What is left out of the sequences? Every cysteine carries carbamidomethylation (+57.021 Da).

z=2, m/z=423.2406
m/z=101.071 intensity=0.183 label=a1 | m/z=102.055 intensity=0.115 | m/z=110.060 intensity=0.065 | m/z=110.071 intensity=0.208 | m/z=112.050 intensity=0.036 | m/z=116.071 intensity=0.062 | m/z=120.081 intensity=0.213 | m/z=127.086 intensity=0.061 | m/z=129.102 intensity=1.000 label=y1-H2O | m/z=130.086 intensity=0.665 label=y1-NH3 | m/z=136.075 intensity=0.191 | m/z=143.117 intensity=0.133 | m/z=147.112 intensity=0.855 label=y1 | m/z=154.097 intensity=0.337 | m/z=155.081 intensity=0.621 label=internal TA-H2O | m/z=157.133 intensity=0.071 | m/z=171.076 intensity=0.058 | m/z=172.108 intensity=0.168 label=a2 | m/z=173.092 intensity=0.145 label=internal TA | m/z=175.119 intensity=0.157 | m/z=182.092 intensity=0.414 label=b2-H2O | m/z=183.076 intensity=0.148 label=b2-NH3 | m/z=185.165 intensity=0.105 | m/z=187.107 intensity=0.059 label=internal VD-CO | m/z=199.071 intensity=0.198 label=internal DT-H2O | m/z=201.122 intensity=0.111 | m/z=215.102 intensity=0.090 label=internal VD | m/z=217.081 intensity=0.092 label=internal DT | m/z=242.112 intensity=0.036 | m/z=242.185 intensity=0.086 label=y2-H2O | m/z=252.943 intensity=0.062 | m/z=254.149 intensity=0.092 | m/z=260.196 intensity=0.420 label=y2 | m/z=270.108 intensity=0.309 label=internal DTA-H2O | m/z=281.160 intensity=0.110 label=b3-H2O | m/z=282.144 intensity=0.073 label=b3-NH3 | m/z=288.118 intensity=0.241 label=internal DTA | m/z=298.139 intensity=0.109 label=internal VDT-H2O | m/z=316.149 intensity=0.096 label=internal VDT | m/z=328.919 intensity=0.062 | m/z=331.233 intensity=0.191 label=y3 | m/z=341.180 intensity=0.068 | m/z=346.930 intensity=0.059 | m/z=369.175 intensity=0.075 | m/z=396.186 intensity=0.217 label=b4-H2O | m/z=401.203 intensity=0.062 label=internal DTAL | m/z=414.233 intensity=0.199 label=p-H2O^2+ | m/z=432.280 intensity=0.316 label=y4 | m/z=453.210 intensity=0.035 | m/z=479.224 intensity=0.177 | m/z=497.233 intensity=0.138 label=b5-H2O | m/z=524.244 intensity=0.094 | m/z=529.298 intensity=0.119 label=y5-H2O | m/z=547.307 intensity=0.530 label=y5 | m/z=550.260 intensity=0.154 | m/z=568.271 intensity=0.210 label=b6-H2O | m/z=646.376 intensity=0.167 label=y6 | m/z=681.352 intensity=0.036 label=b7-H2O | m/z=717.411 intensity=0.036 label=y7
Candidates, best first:
1) QAVDTALK - 0.99
Modifications: none; Formula: C36H64N10O13; Precursor mass error: +1.4 ppm; Backbone bonds with an ion: 7 of 7; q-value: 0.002; Cleavage: one end was not made by the enzyme; Order not shown by the fragments: none

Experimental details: The sample comes from Rattus norvegicus. Scent marks, urine or clitoral gland extracts diluted in 25 mM ammonium bicarbonate, in-solution trypsin digestion; nanoLC C18 (50 cm) 3-40% acetonitrile gradient, Q Exactive or Q Exactive HF, DDA top-10 HCD, label-free quantification. Recorded for this sample: method: nanoLC-MS/MS, data-dependent acquisition, label-free. Digestion was done with trypsin.